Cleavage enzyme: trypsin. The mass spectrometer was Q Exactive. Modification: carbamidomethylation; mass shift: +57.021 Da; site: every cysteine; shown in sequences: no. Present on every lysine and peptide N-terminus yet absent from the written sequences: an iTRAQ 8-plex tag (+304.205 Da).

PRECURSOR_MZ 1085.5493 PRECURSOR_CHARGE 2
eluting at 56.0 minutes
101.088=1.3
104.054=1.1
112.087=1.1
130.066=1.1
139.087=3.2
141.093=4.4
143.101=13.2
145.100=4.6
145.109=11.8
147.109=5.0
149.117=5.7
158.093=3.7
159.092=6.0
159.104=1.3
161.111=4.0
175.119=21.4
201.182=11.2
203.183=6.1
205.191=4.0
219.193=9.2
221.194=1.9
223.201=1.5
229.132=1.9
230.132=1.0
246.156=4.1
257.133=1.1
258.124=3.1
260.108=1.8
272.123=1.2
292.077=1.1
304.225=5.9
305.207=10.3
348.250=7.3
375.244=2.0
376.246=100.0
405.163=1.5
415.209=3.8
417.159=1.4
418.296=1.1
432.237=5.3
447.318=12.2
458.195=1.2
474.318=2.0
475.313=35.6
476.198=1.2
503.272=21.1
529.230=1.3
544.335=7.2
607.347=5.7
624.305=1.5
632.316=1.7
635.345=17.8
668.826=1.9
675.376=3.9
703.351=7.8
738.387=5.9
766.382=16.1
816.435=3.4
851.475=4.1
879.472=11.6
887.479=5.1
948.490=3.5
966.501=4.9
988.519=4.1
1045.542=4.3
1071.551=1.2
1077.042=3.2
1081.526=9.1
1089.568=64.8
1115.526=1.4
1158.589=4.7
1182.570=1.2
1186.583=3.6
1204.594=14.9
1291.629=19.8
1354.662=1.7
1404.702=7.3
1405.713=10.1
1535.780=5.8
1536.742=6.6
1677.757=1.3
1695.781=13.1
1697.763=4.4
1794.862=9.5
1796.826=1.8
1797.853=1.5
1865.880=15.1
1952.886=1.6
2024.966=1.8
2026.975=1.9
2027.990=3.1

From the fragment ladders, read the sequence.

Taking the precursor at m/z 1085.5493 with its charge of 2+, we get a neutral mass of 2169.084 Da.

y ladder from the C-terminus, baseline water + proton = 19.018:
y1 175.119: +156.101 = R
y2 246.156: +71.037 = A
y3 432.237: +186.081 = W
y4 503.272: +71.035 = A
y5 632.316: +129.044 = E
y6 703.351: +71.035 = A
y7 816.435: +113.084 = L/I
y8 887.479: +71.044 = A
y9 988.519: +101.040 = T
y10 1089.568: +101.049 = T
y11 1204.594: +115.026 = a mass that would fit D
y12 1291.629: +87.035 = S
y13 1404.702: +113.073 = L/I
y15 1695.781: +291.079 = a gap consistent with C(+57.02) + M
y16 1794.862: +99.081 = V
Going from the last y ion to the whole peptide (MH+): 375.23 = A with the terminal +304.21

From the N-terminus, the b series, with one proton (1.007) as its origin:
b1 376.246: +375.239 = A with the terminal +304.21
b2 475.313: +99.067 = V
b3 635.345: +160.032 = C(+57.02)
b4 766.382: +131.037 = M
b5 879.472: +113.090 = L/I
b6 966.501: +87.029 = S
b7 1081.526: +115.025 = a mass that would fit D
b8 1182.570: +101.044 = T
b10 1354.662: +172.092 = a gap consistent with A + T

That gives AVCMLS{115.025}TTALAEAWAR; these steps do not settle the rest. Read L as L or I.

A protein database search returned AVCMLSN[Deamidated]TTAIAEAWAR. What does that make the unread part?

The gap of 115.025 is N[Deamidated], calculated 115.027.
Whole peptide: calculated 2169.087 Da, measured 2169.084.

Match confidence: 99%
Matched peaks:
imm. M: 104.054
imm. R-NH3: 112.087
y1-NH3: 158.093
imm. W: 159.092
y1: 175.119
y2-NH3: 229.132
y2: 246.156
internal AW: 258.124
internal VC: 260.108
internal AEA: 272.123
internal CM: 292.077
a1: 348.250
b1: 376.246
internal CML: 405.163
y3-NH3: 415.209
y3: 432.237
a2: 447.318
b2: 475.313
y4: 503.272
a3: 607.347
y5: 632.316
b3: 635.345
y6: 703.351
b4: 766.382
y7: 816.435
a5: 851.475
b5: 879.472
y8: 887.479
b6-H2O: 948.490
b6: 966.501
y9: 988.519
y10-H2O: 1071.551
parent-NH3 2+: 1077.042
b7: 1081.526
y10: 1089.568
b8: 1182.570
y11-H2O: 1186.583
y11: 1204.594
y12: 1291.629
b10: 1354.662
y13: 1404.702
y13 M+1: 1405.713
y15-H2O: 1677.757
y15: 1695.781
y16: 1794.862